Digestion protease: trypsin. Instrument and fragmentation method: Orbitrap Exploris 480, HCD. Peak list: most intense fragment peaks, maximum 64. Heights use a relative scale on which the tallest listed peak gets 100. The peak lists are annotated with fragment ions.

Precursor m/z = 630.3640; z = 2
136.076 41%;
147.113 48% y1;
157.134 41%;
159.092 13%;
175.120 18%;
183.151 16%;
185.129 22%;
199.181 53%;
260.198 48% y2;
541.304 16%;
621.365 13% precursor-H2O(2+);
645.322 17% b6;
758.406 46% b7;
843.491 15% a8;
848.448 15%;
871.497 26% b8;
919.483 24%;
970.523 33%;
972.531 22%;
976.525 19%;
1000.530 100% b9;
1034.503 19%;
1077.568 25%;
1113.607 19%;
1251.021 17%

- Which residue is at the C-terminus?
  Lysine (K).

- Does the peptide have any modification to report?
  None.

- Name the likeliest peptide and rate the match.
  {"SSINDKIIELK": "99%"}

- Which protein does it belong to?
  Sterol regulatory element-binding protein 2 (Srebf2, Q3U1N2), residues 333 to 343.